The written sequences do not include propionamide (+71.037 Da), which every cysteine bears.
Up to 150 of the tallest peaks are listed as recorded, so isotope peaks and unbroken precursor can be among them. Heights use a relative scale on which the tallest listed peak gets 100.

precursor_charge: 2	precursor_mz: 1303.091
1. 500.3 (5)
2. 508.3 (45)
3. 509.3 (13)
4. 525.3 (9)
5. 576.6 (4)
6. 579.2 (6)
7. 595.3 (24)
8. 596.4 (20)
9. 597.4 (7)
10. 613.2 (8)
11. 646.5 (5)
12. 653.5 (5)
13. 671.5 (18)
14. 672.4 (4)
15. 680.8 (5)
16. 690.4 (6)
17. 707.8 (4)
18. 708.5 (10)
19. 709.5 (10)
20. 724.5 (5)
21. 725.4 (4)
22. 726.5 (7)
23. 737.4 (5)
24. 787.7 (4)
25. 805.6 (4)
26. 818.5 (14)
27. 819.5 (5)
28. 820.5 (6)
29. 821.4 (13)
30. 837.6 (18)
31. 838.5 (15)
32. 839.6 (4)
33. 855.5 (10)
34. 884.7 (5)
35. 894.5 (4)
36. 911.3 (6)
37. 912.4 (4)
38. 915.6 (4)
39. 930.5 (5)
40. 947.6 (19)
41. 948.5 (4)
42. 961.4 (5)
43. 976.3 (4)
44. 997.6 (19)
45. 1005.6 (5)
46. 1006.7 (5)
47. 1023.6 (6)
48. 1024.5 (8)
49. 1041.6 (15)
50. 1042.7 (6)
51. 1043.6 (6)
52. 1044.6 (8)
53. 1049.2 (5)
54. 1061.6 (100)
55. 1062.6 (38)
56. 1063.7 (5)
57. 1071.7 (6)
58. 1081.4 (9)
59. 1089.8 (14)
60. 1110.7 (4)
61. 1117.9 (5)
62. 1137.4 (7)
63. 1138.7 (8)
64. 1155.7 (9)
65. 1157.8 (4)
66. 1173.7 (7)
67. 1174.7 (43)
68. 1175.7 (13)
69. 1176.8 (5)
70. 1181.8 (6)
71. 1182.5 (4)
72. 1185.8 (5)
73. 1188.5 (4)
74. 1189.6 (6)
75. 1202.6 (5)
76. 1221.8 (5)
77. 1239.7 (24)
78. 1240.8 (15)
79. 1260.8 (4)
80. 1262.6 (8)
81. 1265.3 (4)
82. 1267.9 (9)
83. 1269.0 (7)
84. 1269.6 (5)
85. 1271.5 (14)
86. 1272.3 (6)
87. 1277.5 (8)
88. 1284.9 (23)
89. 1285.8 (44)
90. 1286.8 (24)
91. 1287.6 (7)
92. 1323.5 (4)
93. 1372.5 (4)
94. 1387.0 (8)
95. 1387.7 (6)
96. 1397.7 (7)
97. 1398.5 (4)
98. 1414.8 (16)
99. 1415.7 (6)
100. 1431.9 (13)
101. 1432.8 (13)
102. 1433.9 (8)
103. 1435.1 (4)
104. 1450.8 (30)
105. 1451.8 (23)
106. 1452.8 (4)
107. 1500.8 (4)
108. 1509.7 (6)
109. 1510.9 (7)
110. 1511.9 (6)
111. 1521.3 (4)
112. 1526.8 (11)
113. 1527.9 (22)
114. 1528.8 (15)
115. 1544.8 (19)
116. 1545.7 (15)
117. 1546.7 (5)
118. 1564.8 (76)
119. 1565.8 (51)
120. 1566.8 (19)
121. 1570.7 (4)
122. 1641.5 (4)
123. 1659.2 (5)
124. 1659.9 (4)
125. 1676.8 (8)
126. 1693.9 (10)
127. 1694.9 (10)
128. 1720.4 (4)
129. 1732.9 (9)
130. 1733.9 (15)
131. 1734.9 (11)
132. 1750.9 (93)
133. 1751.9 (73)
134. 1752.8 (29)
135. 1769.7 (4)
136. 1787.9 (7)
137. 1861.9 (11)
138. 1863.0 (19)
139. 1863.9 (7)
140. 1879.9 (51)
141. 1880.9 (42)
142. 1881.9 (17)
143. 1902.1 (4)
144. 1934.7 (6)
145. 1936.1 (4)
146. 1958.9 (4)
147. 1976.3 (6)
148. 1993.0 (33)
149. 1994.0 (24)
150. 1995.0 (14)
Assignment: ENLANALEGENFEINEM(+15.99)YPTYK, near certain
Chemical formula: C114H169N27O41S
Calculated monoisotopic mass: 2604.1690 Da
Backbone bonds with an ion: 13 of 21
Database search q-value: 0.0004
Observed mass: 2604.167 Da
Order not fixed by the main ion series: E1-A4, N5-A6, F12-E13, P19-K22
Fragment assignments: 508.3 is y4 | 509.3 is y4 M+1 | 525.3 is b5-17 | 595.3 is b6-18 | 653.5 is y5-18 | 671.5 is y5 | 672.4 is y5 M+1 | 708.5 is b7-18 | 726.5 is b7 | 818.5 is y6 | 819.5 is y6 M+1 | 837.6 is b8-18 | 855.5 is b8 | 894.5 is b9-18 | 930.5 is y7-17 | 947.6 is y7 | 948.5 is y7 M+1 | 1023.6 is b10-18 | 1024.5 is b10-17 | 1041.6 is b10 | 1042.7 is b10 M+1 | 1044.6 is y8-17 | 1061.6 is y8 | 1062.6 is y8 M+1 | 1089.8 is y18(2+) | 1138.7 is b11-17 | 1155.7 is b11 | 1174.7 is y9 | 1175.7 is y9 M+1 | 1285.8 is b12-17 or y10-18 | 1414.8 is b13-17 | 1415.7 is b13-17 M+1 | 1450.8 is y11 | 1451.8 is y11 M+1 | 1526.8 is b14-18 | 1544.8 is b14 | 1545.7 is b14 M+1 | 1564.8 is y12 | 1565.8 is y12 M+1 | 1676.8 is y13-17 | 1693.9 is y13 | 1694.9 is y13 M+1 | 1732.9 is y14-18 | 1750.9 is y14 | 1751.9 is y14 M+1 | 1787.9 is b16 | 1861.9 is y15-18 | 1863.0 is y15-17 | 1863.9 is y15-17 M+1 | 1879.9 is y15 | 1880.9 is y15 M+1 | 1993.0 is y16 | 1994.0 is y16 M+1

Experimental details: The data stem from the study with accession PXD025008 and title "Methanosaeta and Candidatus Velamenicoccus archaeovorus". Recorded for this sample: run type: fraction series; organism: Methanosaeta and Candidatus Velamenicoccus archaeovorus (enrichment culture); material: cells; medium: methanogenic medium with limonene as carbon source; fraction: gel slice 10. enzyme=trypsin. Fragmentation: CID; instrument: LTQ Orbitrap Velos. Fragment tolerance: 0.5 m/z.